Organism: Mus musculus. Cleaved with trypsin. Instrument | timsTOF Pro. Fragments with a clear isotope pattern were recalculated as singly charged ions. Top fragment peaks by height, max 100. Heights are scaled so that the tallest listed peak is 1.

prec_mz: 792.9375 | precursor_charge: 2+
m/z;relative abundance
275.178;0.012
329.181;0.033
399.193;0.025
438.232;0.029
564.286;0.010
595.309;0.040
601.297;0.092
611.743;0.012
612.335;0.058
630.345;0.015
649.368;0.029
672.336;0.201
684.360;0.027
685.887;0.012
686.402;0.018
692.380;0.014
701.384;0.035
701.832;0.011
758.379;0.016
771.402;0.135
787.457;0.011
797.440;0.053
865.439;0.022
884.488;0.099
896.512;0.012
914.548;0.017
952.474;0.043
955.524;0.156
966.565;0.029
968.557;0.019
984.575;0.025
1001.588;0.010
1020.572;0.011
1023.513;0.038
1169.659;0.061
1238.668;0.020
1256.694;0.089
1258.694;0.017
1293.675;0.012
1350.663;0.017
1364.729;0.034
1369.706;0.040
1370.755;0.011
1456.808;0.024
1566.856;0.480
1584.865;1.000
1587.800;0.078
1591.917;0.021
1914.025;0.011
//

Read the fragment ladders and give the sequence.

Precursor at m/z 792.9375 and 2+, hence neutral mass 1583.860 Da.

y series from the C-terminal end, starting value H2O + H+ (19.018):
y ion 438.232: +419.214 = residues left unassigned
y ion 601.297: +163.065 = Y
y ion 672.336: +71.039 = A
y ion 771.402: +99.066 = V
y ion 884.488: +113.086 = L/I
y ion 955.524: +71.036 = A
y ion 1169.659: +214.135 = possibly L/I + T
y ion 1256.694: +87.035 = S
y ion 1456.808: +200.114 = possibly L/I + S, or T + V
Between the last y ion and the whole peptide (MH+): 128.06 = Q

b ladder, read from the N-terminal end, beginning with a proton (1.007):
b ion 329.181: +328.174 = residues left unassigned
b ion 630.345: +301.164 = residues left unassigned
b ion 701.384: +71.039 = A
b ion 984.575: +283.191 = residues left unassigned

Sequence with mass gaps: Q{200.114}S{214.135}ALVAY{419.214}. Mass does not tell L from I, so L stands for either.

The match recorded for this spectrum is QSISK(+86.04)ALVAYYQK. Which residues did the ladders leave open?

Gap 200.114 -> SI (200.116)
Gap 214.135 -> K(+86.04) (214.132)
Gap 419.214 -> YQK (419.217)
The whole peptide comes to 1583.856 Da, against 1583.860 measured.

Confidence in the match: 90%
Interpreted peaks: 438.23 is y3, 601.30 is y4, 672.34 is y5, 771.40 is y6, 884.49 is y7, 955.52 is y8, 1169.66 is y9, 1256.69 is y10, 1456.81 is y12, 329.18 is b3, 630.35 is b5, 701.38 is b6, 984.58 is b9, 1238.67 is y10-H2O, 399.19 is b4-NH3, 612.34 is b5-H2O, 684.36 is b6-NH3, 797.44 is b7-NH3, 896.51 is b8-NH3, 966.57 is b9-H2O, 1293.68 is b11-NH3, 1584.87 is parent